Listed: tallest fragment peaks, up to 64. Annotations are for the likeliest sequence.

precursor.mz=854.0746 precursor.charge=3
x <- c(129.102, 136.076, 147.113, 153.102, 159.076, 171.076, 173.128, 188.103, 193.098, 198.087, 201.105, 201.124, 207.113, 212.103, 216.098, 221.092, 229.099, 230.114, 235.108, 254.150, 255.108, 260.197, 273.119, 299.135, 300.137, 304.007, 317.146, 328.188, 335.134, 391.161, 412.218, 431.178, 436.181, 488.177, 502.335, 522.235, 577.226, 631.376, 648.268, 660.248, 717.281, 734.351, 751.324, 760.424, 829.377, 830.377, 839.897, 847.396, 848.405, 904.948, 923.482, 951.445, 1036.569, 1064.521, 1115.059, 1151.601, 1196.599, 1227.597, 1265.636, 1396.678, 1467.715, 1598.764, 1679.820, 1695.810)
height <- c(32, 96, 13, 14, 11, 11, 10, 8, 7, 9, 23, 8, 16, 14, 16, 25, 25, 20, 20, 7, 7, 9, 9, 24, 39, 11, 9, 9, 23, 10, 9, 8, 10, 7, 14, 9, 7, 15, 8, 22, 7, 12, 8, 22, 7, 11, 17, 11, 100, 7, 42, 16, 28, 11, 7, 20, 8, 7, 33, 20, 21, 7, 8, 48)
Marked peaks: 129.102 y1-H2O, 136.076 immonium Y, 147.113 y1, 159.076 internal-SA, 173.128 internal-SI-CO, 188.103 internal-NT-CO, 193.098 a2, 198.087 internal-NT-H2O, 201.105 internal-PM-CO, 201.124 internal-SI, 212.103 internal-SAA-H2O, 216.098 internal-NT, 221.092 b2, 229.099 internal-PM, 230.114 internal-SAA, 255.108 internal-GNT-H2O, 260.197 y2, 273.119 internal-GNT, 300.137 internal-PMA, 317.146 internal-SAAS, 335.134 b3, 431.178 internal-PMAM, 436.181 b4, 502.335 y4, 577.226 b6-NH3, 631.376 y5, 648.268 b7-NH3, 660.248 internal-PMAMND, 734.351 y12++, 760.424 y6, 839.897 y14-NH3++, 847.396 b9-H2O, 848.405 y14++, 904.948 y15++, 923.482 y7, 1036.569 y8, 1151.601 y9, 1265.636 y10, 1396.678 y11, 1467.715 y12, 1598.764 y13, 1695.810 y14
First choice: YGNTSAASIPMAMNDLYEENKLK - almost certain, 99%
PTMs: none | Monoisotopic mass: 2559.1985 Da | Error: +1.3 ppm | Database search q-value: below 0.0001 | Source protein: Beta-ketoacyl-[acyl-carrier-protein] synthase III (fabH, A0AAI8QI15) | Residues: 291-313 | Taxon: Helicobacter cinaedi

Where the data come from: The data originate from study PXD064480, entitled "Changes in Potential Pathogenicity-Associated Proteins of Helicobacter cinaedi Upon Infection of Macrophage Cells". Biological source: Helicobacter cinaedi CCUG 18818 = ATCC BAA-847. Recorded for this sample: strain: ATCC BAA-847. Protease used: trypsin. Note that the instrument was Q Exactive HF.